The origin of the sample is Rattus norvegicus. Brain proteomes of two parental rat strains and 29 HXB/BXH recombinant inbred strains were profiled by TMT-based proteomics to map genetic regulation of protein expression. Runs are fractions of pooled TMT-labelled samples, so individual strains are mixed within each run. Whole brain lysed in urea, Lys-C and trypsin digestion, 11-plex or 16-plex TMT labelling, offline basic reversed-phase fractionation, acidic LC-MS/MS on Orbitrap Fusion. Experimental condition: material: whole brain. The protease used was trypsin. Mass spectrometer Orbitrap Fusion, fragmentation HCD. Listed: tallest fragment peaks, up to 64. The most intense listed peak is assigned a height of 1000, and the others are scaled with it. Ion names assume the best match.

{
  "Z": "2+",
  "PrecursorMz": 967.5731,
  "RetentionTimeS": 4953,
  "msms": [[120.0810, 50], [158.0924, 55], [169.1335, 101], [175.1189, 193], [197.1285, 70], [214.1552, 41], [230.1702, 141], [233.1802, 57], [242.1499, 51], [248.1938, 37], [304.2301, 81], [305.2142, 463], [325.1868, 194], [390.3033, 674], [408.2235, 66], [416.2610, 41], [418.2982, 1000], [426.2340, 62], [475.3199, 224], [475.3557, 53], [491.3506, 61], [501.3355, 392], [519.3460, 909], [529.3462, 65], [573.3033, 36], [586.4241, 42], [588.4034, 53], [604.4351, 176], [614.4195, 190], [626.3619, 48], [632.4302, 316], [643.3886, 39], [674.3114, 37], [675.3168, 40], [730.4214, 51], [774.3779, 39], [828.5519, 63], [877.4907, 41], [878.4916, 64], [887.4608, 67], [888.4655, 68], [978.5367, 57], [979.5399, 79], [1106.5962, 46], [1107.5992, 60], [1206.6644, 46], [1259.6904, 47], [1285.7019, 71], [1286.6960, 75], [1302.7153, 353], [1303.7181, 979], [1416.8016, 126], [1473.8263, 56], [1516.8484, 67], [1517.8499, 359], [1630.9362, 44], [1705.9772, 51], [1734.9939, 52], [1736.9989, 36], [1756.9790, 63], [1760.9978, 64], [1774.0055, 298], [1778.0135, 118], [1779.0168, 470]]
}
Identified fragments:
418.2982: b1
519.3460: b2
390.3033: a1
305.2142: whole tag
501.3355: b2-H2O
1302.7153: y11
632.4302: b3
325.1868: int PVQ
175.1189: y1
614.4195: b3-H2O
604.4351: a3
169.1335: int PV-CO
197.1285: int PV
1516.8484: y13
529.3462: y4
828.5519: b5
426.2340: int PVQT
491.3506: a2
1107.5992: y9 M+1
978.5367: y8
158.0924: y1-NH3
242.1499: int LQ
730.4214: y6
120.0810: imm. F
626.3619: y5-NH3
1106.5962: y9
416.2610: y3
877.4907: y7
214.1552: int LQ-CO
643.3886: y5
573.3033: int PVQTF
Likeliest peptide: (+304.21)-ITIPVQTFSNLQIR (99%)
Modifications: a TMTpro tag on the N-terminus | Calculated mass: 1933.1321 Da | Mass error: -0.3 ppm | Explained intensity: 59% | Cleavages seen: 11 of 13 | Source protein: Glial fibrillary acidic protein (Gfap, P47819) | Position in protein: 375-388 | Taxon: Rattus norvegicus